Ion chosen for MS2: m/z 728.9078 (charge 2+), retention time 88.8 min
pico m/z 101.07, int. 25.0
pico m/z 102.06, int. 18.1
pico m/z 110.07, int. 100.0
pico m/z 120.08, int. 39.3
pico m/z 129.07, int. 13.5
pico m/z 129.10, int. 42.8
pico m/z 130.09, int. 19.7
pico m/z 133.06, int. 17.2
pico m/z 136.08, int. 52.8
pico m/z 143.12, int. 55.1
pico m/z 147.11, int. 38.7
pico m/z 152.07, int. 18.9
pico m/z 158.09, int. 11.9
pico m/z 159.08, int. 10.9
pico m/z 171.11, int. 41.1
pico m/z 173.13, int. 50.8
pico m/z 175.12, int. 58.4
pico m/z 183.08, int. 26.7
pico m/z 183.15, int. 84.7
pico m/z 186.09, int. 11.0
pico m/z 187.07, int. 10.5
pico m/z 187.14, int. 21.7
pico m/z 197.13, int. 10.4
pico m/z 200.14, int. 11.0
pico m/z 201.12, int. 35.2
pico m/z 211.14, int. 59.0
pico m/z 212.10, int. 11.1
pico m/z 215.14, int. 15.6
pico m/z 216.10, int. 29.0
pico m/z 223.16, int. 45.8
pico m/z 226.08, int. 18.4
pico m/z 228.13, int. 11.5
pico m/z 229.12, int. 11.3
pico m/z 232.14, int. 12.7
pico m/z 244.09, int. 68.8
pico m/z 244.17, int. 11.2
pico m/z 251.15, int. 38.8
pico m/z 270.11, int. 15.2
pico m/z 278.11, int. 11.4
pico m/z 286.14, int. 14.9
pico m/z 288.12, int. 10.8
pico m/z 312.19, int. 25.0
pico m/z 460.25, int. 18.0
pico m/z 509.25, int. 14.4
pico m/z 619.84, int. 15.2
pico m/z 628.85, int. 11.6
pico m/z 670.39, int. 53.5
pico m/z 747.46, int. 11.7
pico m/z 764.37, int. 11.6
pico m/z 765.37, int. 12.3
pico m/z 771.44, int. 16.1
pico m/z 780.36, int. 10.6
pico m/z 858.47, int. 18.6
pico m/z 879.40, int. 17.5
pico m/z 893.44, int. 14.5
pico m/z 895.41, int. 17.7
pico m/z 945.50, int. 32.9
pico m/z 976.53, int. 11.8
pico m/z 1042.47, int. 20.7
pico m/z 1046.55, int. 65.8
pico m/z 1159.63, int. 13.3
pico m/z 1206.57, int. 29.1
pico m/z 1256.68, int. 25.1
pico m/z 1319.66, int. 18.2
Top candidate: TVPLTSSTPLPTSR
How sure: 0.99
Elemental formula: C63H109N17O22; Intensity explained: 27%; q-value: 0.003; Protein: Zinc finger protein mex-6 (mex-6, Q09436); Organism: Caenorhabditis elegans; Neutral mass: 1455.801 Da
Explained peaks:
158.09,y(1)-NH3
173.13,a(2)
175.12,y(1)
201.12,b(2)
286.14,int(STP)
312.19,int(PLT)
460.25,y(4)
619.84,y(12)-H2O++
628.85,y(12)++
670.39,y(6)
771.44,y(7)
858.47,y(8)
945.50,y(9)
1046.55,y(10)
1159.63,y(11)
1256.68,y(12)

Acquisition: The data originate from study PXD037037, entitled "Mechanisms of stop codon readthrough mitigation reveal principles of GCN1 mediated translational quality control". Organisms in this study: Caenorhabditis elegans and Homo sapiens. Digested with trypsin. Setup: Q Exactive HF, HCD.